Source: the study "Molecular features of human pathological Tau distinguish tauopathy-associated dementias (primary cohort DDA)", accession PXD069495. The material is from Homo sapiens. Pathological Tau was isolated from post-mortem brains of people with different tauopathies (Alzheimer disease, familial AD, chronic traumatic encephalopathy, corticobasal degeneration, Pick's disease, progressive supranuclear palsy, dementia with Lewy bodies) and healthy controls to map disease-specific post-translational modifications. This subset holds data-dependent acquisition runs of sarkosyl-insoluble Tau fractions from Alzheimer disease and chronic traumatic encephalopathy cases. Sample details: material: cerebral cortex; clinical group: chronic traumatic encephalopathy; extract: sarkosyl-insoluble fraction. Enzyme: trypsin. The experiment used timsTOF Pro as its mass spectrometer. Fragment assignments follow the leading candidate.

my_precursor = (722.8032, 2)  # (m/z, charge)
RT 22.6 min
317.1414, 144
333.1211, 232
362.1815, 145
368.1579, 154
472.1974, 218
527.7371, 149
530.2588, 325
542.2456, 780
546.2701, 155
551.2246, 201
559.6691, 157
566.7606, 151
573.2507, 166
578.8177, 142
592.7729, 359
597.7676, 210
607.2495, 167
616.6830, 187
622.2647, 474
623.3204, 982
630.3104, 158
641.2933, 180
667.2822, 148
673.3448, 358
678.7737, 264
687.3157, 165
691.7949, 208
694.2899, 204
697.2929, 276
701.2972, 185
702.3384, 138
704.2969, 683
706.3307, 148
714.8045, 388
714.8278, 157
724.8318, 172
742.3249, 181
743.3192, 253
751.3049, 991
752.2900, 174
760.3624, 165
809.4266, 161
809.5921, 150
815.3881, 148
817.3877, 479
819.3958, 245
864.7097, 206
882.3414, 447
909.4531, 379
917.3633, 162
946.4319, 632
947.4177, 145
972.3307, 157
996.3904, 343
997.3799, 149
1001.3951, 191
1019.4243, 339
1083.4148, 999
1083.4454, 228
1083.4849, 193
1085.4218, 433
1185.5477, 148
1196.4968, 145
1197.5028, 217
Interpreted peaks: 551.2246 -> y4 | 622.2647 -> y5 +A | 751.3049 -> y6 +E | 882.3414 -> y7 +M | 996.3904 -> y8 +N | 1083.4148 -> y9 +S | 1196.4968 -> y10 +I | 362.1815 -> b3 +M(+15.99)TI | 694.2899 -> b6 +SNM | 1019.4243 -> y9-CH4SO | 333.1211 -> internal-SNM
Candidate: M(+15.99)TISNMEADM(+15.99)NR
Confidence: very strong
PTMs: oxidation on M1 and oxidation on M10; Calculated mass: 1443.5792 Da; Explained intensity: 25%; Source protein: Kinesin-like protein KIF21A (KIF21A, Q7Z4S6); Location: 938-949; Taxon: Homo sapiens